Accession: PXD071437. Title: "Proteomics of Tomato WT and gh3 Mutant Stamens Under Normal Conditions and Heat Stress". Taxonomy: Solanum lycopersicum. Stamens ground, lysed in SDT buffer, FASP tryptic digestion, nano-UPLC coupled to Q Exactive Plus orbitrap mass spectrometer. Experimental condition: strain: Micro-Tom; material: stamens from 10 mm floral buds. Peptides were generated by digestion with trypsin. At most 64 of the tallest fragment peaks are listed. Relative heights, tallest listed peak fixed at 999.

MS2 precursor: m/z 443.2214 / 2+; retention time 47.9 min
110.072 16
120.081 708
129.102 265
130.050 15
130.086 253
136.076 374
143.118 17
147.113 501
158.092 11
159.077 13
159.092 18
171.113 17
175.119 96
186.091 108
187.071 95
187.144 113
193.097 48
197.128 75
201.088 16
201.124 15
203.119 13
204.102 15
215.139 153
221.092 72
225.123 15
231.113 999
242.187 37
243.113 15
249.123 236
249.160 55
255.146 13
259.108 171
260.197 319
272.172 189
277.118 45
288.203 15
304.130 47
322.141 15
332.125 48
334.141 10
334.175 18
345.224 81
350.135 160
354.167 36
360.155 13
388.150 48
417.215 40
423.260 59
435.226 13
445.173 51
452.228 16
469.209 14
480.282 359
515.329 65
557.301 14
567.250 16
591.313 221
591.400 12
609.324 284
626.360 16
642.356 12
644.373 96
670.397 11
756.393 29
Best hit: EFEGYIK, probability 0.99
Mods: none
Formula: C42H60N8O13
Intensity explained: 64%
Bond coverage: 6 of 6
Precursor neutral mass: 884.428 Da
Fragment ions: 120.081 is imm(F) | 129.102 is y1-H2O | 130.086 is y1-NH3 | 136.076 is imm(Y) | 147.113 is y1 | 159.077 is EG-CO internal | 187.071 is EG internal | 193.097 is GY-CO internal | 221.092 is GY internal | 242.187 is y2-H2O | 249.123 is a2 | 259.108 is b2-H2O | 260.197 is y2 | 277.118 is b2 | 332.125 is EGY-H2O internal | 334.141 is FEG internal | 334.175 is GYI internal | 350.135 is EGY internal | 388.150 is b3-H2O | 423.260 is y3 | 445.173 is b4-H2O | 480.282 is y4 | 591.313 is y5-H2O | 609.324 is y5 | 756.393 is y6